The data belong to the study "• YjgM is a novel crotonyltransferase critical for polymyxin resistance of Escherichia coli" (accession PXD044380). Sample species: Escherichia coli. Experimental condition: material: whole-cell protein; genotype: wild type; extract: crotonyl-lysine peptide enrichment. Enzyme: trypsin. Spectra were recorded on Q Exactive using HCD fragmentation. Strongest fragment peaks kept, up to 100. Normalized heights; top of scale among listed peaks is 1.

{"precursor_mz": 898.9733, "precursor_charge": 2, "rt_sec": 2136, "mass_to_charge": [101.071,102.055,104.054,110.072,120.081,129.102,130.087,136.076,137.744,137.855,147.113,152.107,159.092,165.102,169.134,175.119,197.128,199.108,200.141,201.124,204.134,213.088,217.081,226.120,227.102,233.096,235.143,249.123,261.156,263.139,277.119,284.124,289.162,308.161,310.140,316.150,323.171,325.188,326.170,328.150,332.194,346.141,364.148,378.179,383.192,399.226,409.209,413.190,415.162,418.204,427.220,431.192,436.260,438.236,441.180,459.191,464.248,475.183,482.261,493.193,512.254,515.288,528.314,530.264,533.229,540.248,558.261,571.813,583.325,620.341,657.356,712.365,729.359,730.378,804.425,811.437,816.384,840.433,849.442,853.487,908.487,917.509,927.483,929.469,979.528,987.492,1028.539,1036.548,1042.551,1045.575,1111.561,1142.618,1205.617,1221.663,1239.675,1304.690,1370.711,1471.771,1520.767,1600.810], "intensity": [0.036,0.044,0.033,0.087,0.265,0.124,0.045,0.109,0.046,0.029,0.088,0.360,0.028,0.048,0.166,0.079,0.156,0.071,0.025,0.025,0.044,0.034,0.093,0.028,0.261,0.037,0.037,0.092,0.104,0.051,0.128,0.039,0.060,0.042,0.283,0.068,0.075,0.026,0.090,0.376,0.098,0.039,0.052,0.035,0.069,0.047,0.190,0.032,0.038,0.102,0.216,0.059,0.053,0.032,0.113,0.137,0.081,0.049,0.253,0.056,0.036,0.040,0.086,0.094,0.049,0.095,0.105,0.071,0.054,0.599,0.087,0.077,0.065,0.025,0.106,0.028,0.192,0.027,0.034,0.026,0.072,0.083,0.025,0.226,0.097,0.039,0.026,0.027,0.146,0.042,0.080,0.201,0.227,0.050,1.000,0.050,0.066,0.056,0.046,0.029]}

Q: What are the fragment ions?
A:
* 147.113 = y1
* 204.134 = y2
* 261.156 = y3
* 332.194 = y4
* 528.314 = y5
* 657.356 = y6
* 804.425 = y7
* 917.509 = y8
* 1045.575 = y9
* 1142.618 = y10
* 571.813 = y10^2+
* 1239.675 = y11
* 620.341 = y11^2+
* 1370.711 = y12
* 1471.771 = y13
* 1600.810 = y14
* 849.442 = y15^2+
* 197.128 = b2
* 326.170 = b3
* 427.220 = b4
* 558.261 = b5
* 129.102 = y1-H2O
* 130.087 = y1-NH3
* 1028.539 = y9-NH3
* 1221.663 = y11-H2O
* 840.433 = y15-H2O^2+
* 308.161 = b3-H2O
* 409.209 = b4-H2O
* 540.248 = b5-H2O
* 169.134 = a2
* 399.226 = a4
* 530.264 = a5
* 199.108 = internal PE-CO
* 226.120 = internal PQ
* 227.102 = internal PE
* 233.096 = internal TM
* 249.123 = internal FE-CO
* 277.119 = internal FE
* 310.140 = internal PET-H2O
* 323.171 = internal PPQ
* 325.188 = internal K[Crotonyl]AG
* 328.150 = internal PET
* 459.191 = internal PETM
* 583.325 = internal PPQLF
* 712.365 = internal PPQLFE
* 811.437 = internal PQLFEK[Crotonyl]
* 101.071 = imm(Q)
* 102.055 = imm(E)
* 104.054 = imm(M)
* 120.081 = imm(F)

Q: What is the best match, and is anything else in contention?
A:
#1 VPETMPPQLFEK[Crotonyl]AGGK 90%

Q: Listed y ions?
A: y1, y2, y3, y4, y5, y6, y7, y8, y9, y10, y11, y12, y13, y14 and y15.